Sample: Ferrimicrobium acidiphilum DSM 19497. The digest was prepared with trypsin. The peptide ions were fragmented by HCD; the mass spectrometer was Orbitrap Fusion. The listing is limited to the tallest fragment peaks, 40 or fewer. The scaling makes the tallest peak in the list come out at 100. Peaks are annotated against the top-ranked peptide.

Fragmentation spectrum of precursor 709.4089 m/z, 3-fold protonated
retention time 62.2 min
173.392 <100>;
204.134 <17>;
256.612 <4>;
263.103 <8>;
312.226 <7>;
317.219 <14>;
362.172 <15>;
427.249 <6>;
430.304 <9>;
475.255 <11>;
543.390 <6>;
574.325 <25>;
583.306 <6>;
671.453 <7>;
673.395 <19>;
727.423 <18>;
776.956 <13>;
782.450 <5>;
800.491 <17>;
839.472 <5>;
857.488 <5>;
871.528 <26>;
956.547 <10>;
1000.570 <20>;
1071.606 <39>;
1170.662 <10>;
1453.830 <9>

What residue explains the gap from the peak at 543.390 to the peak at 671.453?
Peak-to-peak difference 128.063; matches glutamine (Q), residue mass 128.059.

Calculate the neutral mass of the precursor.
That works out to 2125.205 Da: (m/z − 1.00728) × 3.

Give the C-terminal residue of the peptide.
It is lysine (K).

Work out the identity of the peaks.
y2 +GK (204.13) | y3 +L (317.22) | y4 +I (430.30) | y5 +I (543.39) | y6 +Q (671.45) | y7 +E (800.49) | y8 +A (871.53) | y9 +E (1000.57) | y10 +A (1071.61) | y14 (1453.83) | y14^2 (727.42) | y15^2 +V (776.96) | b2 +FD (263.10) | b3 +V (362.17) | b4 +L (475.26) | b5 +V (574.33) | b6 +V (673.40) | b8 +PS (857.49) | b9 +V (956.55) | b8-H2O (839.47) | PSVVAE internal (583.31)

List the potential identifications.
FDVLVVPSVVAEAEQIILGK
Confidence in the match: 0.99

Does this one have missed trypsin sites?
No missed sites.

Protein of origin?
Bifunctional purine biosynthesis protein PurH (purH, A0A0D8FSY9), residues 312 to 331.

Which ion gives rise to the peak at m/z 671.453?
The peak at m/z 671.453 belongs to y6, i.e. the last 6 residues (QIILGK), charge 1+.